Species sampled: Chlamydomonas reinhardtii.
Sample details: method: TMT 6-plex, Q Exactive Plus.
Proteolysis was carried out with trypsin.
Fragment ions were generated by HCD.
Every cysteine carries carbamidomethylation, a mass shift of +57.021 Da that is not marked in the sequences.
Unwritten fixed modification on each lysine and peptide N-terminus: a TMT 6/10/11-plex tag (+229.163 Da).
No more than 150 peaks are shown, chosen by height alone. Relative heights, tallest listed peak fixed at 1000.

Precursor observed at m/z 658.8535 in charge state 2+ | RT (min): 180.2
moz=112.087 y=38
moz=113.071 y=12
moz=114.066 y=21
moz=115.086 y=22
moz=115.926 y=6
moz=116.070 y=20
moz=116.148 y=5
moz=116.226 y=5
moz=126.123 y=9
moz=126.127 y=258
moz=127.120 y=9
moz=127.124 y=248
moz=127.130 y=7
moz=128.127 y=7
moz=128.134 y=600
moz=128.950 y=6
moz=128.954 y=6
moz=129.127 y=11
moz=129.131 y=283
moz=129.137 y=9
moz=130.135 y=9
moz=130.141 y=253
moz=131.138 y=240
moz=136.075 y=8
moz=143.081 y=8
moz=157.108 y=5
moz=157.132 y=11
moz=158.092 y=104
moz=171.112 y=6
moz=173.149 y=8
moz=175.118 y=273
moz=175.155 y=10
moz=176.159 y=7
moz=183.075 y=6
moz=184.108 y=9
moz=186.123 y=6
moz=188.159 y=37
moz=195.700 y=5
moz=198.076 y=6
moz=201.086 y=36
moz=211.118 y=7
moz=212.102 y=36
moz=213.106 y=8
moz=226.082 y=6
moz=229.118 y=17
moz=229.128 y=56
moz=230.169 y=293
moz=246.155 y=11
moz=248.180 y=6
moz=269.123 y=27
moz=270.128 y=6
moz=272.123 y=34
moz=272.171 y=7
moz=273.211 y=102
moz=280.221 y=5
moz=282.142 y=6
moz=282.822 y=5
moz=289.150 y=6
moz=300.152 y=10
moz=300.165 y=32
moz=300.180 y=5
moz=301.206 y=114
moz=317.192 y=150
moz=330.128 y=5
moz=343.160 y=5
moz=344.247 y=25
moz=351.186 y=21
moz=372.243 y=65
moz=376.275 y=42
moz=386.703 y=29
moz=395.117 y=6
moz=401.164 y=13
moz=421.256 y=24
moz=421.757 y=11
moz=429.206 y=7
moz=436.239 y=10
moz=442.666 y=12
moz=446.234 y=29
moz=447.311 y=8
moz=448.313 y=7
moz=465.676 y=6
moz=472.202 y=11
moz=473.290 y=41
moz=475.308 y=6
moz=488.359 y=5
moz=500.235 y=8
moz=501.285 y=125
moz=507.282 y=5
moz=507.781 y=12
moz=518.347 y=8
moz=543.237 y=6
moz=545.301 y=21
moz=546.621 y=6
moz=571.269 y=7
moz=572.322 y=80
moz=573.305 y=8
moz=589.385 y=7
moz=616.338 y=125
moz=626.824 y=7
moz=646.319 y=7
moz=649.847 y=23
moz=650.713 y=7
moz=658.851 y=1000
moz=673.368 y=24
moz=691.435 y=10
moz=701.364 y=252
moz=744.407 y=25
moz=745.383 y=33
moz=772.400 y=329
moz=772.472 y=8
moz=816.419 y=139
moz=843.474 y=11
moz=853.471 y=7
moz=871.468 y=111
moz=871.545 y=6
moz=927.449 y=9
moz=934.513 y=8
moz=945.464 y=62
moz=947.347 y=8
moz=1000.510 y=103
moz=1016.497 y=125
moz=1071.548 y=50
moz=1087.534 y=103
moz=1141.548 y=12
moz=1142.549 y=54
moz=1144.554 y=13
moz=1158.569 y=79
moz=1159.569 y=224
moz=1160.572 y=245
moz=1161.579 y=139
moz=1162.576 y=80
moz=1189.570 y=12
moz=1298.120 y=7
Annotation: y1 +R = 175.118, y2 +A = 246.155, y3 +A = 317.192, y4 +E = 446.234, y5 +V = 545.301, y6 +A = 616.338, y7 +E = 745.383, y8 +A = 816.419, y9 +E = 945.464, y10 +A = 1016.497, b1 +A = 301.206, b2 +A = 372.243, b3 +E = 501.285, b4 +A = 572.322, b5 +E = 701.364, b6 +A = 772.400, b7 +V = 871.468, b8 +E = 1000.510, b9 +A = 1071.548, y1-H2O = 157.108, y1-NH3 = 158.092, y2-NH3 = 229.128, y3-NH3 = 300.165, y4-NH3 = 429.206, y9-H2O = 927.449, y10-NH3^2 = 500.235, a1 = 273.211, a2 = 344.247, a3 = 473.290, a5 = 673.368, a6 = 744.407, a7 = 843.474, precursor-H2O^2 = 649.847, precursor^2 = 658.851, int(AA-CO) = 115.086, int(AA) = 143.081, int(AV) = 171.112, int(AE-H2O) = 183.075, int(AE) = 201.086, int(VE) = 229.118, int(AEA) = 272.123, int(EAV-H2O) = 282.142, int(EAV) = 300.152, int(EAE) = 330.128, int(AEAE) = 401.164, imm. R-NH3 = 112.087, whole tag = 230.169, tag reporter = 126.123, tag reporter = 126.127, tag reporter = 127.120, tag reporter = 127.124, tag reporter = 127.130, tag reporter = 128.127, tag reporter = 128.134, tag reporter = 129.127, tag reporter = 129.131, tag reporter = 129.137, tag reporter = 130.135, tag reporter = 130.141, tag reporter = 131.138
Candidate: AAEAEAVEAAR - almost certain, 99%
Monoisotopic mass: 1315.6935 Da | Error: -0.8 ppm | Matched intensity: 79% | Backbone bonds with an ion: 10 of 10 | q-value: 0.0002 | Protein match: AAA+ ATPase domain-containing protein (CHLRE_17g747247v5, A0A2K3CS49) | Protein's organism: Chlamydomonas reinhardtii | Stretches of unproven order: none